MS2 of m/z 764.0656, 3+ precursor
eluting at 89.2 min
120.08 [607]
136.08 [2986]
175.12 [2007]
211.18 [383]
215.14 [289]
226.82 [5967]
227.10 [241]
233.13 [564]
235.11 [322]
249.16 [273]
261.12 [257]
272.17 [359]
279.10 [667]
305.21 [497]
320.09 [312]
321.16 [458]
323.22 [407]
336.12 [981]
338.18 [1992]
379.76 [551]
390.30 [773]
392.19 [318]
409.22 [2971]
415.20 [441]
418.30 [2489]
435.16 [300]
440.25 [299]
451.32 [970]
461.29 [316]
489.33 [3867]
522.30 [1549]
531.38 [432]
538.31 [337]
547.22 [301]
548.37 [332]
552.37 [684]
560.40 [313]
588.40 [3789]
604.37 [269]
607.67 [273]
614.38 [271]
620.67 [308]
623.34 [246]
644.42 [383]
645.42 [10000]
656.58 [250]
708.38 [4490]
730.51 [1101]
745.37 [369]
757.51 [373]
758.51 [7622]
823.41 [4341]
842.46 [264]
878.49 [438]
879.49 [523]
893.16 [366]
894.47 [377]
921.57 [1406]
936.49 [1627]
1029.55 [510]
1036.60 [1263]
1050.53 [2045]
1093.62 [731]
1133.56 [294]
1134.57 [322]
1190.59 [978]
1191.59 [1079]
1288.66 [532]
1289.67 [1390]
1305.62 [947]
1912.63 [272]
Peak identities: y1 at 175.12 | y2 at 338.18 | y3 at 409.22 | y4 at 522.30 | y5 at 708.38 | y6 at 823.41 | y7 at 936.49 | y8 at 1050.53 | b1 at 418.30 | b2 at 489.33 | b3 at 588.40 | b4 at 645.42 | b5 at 758.51 | b6 at 921.57 | b7 at 1036.60 | b8 at 1093.62 | y2-17 at 321.16 | y3-17 at 392.19 | y9-64 at 1133.56 | y10-64 at 1190.59 | y11-64 at 1305.62 | a1 at 390.30 | a3 at 560.40 | a5 at 730.51 | internal AY at 235.11 | internal YD at 279.10 | internal DGM(ox) at 320.09 | internal YDG at 336.12 | internal LDW at 415.20 | immonium Y at 136.08 | tag ion at 305.21 | y9-64 iso1 at 1134.57 | y10-64 iso1 at 1191.59
What it could be: {"(tmtpro)-LAVGLYDGM(ox)NLDWLAYR": "99%"}
PTMs: a TMTpro tag on the N-terminus and oxidation on M9 | Monoisotopic mass: 2289.1788 Da | Mass error: -1.7 ppm | Cleavages seen: 16 of 16 | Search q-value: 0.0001 | Order not fixed by the main ion series: none

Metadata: Protease used: trypsin. The experiment used Orbitrap Fusion Lumos as its mass spectrometer.